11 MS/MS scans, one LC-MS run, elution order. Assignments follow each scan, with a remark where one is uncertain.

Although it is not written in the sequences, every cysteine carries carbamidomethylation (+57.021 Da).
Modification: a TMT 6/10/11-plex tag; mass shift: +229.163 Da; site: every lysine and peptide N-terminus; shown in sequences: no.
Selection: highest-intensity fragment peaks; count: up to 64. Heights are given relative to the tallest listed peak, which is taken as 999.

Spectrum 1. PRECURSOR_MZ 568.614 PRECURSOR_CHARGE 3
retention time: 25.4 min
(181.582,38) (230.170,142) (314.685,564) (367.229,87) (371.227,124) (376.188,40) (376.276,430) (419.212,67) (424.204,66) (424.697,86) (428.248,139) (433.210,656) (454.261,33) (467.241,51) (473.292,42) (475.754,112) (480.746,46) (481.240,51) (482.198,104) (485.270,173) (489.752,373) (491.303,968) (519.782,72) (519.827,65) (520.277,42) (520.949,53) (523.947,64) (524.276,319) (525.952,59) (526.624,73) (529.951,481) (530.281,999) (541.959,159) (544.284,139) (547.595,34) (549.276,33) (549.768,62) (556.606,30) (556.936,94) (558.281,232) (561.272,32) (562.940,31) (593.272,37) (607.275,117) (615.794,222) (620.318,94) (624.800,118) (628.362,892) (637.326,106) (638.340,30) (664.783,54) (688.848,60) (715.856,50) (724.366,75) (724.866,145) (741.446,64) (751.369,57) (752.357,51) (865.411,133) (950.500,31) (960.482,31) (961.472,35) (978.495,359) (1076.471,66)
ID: HSNS[Phospho]NNLHDK 95%
PTMs: phosphorylation on S4; Monoisotopic mass: 1702.8194 Da; Source protein: Uncharacterized protein (PF3D7_1312800, Q8IEJ4); Measured neutral mass: 1702.820 Da
Annotation: 230.170 is whole tag; 314.685 is y3^2; 367.229 is b1; 371.227 is y4^2; 376.188 is b5-H3PO4^2; 376.276 is y1; 428.248 is y5^2; 433.210 is b6-H3PO4^2; 454.261 is b2; 473.292 is y2-H2O; 482.198 is b6^2; 485.270 is y6^2; 489.752 is b7-H3PO4^2; 491.303 is y2; 519.782 is y7-H3PO4^2; 558.281 is b8-H3PO4^2; 562.940 is p-NH3^3; 607.275 is b8^2; 615.794 is b9-H3PO4^2; 620.318 is y9-H3PO4^2; 628.362 is y3; 637.326 is b4-H3PO4; 664.783 is b9^2; 741.446 is y4; 751.369 is b5-H3PO4; 865.411 is b6-H3PO4; 978.495 is b7-H3PO4; 1076.471 is b7

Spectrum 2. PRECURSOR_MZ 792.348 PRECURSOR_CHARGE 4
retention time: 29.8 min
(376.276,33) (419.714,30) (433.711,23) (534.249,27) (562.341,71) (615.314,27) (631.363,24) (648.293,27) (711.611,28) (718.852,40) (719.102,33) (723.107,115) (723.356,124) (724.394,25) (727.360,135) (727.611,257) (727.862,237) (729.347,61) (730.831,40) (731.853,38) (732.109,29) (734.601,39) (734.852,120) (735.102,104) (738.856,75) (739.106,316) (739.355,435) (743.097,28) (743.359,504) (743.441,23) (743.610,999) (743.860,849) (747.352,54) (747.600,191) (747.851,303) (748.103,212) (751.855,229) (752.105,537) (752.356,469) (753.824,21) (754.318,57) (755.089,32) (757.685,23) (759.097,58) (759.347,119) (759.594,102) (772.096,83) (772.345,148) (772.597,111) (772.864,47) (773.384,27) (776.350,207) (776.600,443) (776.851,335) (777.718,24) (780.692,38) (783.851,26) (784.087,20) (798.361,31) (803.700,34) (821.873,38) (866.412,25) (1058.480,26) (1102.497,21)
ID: not identified
Measured neutral mass: 3165.363 Da

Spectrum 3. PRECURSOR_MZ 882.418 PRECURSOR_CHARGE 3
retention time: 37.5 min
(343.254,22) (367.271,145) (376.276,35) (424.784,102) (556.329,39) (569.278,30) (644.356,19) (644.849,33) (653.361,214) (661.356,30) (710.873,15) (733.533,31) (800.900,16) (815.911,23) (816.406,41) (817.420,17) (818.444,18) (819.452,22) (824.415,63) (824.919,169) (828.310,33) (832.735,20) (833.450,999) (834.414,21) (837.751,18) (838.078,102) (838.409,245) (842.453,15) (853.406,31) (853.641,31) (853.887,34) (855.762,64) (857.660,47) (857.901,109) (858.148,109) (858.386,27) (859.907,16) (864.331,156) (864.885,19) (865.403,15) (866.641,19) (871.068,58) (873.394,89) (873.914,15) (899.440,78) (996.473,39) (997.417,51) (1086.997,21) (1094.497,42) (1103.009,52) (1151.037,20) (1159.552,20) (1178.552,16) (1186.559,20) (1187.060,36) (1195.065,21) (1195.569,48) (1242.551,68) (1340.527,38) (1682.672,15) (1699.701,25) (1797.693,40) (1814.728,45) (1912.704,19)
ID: no peptide assigned
Measured neutral mass: 2644.232 Da

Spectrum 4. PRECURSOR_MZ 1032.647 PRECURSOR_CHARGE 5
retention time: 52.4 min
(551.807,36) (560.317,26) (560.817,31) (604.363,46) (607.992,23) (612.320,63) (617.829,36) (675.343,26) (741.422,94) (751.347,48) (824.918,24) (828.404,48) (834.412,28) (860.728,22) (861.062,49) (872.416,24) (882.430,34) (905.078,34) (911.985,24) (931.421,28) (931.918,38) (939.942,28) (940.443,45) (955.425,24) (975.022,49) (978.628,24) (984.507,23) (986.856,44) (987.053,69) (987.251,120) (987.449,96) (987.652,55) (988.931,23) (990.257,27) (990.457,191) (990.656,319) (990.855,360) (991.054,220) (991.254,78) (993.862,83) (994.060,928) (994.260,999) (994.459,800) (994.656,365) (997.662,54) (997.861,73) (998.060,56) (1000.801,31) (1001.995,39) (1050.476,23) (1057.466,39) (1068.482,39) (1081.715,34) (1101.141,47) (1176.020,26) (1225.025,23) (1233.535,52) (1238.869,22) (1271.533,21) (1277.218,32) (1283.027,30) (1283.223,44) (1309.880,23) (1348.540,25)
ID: not identified
Measured neutral mass: 5158.199 Da

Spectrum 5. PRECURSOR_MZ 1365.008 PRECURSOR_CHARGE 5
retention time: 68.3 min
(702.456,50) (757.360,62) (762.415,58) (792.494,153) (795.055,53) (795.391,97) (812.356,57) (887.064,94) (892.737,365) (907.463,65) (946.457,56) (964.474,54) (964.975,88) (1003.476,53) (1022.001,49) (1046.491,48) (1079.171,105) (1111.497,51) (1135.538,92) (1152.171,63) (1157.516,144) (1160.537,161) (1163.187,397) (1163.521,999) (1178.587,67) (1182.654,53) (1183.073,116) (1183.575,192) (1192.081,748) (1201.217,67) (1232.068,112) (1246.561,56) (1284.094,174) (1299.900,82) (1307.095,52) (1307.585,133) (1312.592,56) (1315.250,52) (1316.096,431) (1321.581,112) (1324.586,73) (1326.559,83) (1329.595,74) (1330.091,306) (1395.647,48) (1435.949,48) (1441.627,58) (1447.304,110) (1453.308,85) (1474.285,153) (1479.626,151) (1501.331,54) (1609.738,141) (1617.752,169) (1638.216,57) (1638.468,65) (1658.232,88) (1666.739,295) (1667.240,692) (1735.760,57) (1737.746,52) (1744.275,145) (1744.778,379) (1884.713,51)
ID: not identified
Measured neutral mass: 6820.004 Da

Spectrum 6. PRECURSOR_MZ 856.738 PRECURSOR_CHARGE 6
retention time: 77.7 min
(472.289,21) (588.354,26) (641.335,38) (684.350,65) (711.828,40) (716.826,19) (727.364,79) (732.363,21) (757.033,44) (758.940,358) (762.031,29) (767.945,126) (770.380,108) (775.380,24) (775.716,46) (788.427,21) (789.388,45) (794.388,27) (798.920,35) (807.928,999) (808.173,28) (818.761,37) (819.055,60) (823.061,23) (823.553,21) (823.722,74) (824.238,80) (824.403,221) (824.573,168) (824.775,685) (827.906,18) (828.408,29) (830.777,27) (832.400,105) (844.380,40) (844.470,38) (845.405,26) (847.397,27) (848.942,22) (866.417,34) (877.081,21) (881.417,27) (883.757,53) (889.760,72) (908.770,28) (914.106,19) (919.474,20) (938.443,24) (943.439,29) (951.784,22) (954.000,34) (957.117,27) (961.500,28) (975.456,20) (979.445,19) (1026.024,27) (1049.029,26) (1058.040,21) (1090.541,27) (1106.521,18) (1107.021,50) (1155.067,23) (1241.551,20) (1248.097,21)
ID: not identified
Measured neutral mass: 5134.384 Da

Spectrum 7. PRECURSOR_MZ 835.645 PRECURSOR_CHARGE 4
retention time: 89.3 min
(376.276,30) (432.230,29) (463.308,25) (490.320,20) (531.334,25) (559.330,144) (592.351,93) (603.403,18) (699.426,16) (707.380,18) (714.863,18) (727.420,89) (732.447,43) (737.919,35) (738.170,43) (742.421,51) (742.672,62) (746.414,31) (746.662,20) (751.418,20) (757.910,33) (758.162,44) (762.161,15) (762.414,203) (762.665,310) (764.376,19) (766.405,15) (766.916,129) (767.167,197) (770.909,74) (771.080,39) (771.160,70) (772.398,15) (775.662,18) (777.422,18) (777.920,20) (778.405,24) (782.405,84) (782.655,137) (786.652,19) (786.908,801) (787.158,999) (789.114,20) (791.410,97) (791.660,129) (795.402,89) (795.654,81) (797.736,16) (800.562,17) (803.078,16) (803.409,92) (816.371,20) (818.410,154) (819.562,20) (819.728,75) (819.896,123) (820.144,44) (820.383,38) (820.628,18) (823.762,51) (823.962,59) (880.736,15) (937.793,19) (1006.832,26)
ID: none found
Measured neutral mass: 3338.551 Da

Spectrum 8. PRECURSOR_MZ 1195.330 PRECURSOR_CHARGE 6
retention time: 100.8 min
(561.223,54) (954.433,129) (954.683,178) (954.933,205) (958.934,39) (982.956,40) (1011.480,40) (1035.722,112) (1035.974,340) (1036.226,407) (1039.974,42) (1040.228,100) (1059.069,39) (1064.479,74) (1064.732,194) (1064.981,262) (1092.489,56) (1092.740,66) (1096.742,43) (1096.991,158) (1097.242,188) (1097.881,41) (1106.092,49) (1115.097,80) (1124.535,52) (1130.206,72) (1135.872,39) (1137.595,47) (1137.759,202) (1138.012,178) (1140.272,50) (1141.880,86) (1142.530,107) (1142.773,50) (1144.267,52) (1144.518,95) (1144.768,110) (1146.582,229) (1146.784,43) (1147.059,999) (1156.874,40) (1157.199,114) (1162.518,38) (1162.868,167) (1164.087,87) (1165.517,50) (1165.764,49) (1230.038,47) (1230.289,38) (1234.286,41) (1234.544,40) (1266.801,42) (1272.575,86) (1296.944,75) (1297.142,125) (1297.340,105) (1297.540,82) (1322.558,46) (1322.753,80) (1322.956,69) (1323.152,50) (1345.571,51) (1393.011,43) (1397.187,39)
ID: unidentified
Measured neutral mass: 7165.936 Da

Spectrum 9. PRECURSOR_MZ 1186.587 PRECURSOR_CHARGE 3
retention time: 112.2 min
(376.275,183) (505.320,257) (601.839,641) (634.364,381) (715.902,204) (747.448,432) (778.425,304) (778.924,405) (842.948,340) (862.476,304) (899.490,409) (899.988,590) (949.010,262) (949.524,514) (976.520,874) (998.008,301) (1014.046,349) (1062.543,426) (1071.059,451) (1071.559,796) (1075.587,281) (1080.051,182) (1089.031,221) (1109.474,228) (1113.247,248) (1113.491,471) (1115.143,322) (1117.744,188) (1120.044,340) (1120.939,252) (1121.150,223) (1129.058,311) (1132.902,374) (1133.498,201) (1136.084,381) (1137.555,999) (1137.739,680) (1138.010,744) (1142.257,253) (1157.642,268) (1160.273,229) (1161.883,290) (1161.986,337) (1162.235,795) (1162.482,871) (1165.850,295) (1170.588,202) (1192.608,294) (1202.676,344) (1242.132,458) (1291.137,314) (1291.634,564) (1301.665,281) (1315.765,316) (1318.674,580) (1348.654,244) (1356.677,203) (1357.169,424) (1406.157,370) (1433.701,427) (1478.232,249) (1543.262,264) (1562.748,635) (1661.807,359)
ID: not identified
Measured neutral mass: 3556.739 Da

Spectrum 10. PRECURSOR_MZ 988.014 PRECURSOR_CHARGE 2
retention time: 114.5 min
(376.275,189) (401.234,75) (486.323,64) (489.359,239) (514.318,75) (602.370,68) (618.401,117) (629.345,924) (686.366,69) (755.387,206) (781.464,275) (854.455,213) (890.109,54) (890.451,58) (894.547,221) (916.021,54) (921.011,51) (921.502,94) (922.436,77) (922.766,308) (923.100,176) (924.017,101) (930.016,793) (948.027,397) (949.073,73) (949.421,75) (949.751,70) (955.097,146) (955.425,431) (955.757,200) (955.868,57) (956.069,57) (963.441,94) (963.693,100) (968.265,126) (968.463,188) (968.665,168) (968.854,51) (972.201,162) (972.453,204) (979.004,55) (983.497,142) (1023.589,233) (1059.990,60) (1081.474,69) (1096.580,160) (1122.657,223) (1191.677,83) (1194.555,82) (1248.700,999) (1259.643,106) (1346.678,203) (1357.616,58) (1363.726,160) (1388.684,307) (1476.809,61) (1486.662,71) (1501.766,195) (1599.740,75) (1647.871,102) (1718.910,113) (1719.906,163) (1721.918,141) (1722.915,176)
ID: unidentified
Measured neutral mass: 1974.013 Da

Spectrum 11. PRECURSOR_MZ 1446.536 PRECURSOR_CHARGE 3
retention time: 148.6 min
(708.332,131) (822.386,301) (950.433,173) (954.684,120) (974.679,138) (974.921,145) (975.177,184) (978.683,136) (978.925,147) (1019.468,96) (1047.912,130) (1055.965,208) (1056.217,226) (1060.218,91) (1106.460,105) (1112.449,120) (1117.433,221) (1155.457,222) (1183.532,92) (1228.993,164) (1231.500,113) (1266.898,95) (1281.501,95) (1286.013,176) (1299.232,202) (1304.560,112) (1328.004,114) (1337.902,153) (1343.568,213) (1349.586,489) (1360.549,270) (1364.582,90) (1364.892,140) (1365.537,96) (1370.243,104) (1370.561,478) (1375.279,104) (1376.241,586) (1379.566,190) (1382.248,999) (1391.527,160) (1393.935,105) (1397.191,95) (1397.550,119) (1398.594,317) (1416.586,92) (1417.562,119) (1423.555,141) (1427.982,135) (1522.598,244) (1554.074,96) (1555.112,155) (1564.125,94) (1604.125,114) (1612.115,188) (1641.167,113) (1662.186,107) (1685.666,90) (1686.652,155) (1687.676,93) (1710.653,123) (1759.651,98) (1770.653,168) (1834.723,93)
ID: not identified
Measured neutral mass: 4336.586 Da

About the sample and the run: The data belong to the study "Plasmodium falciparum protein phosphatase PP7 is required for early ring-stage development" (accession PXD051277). The sample was sourced from Plasmodium falciparum 3D7. The study examines the role of the calcium-dependent phosphatase PP7 in asexual blood-stage Plasmodium falciparum using a rapamycin-inducible DiCre gene disruption line. Schizonts from vehicle (DMSO) and rapamycin-treated PP7-HA:loxP parasites (five replicates each) were pooled into one TMT10plex set for phosphoproteomics, so each run mixes both conditions. Sample conditions: strain: 3D7 DiCre PP7-HA:loxP; material: schizonts (saponin-lysed parasite pellet); medium: RPMI 1640 with Albumax II in human erythrocytes; extract: SMOAC phosphopeptide enrichment, basic reversed-phase fractionation; tmt channels: vehicle (DMSO) vs rapamycin-induced PP7 disruption, 5 each; fraction: fraction 4. Protein digestion was performed with trypsin. The measurements used Orbitrap Eclipse as the mass spectrometer and CID for fragmentation.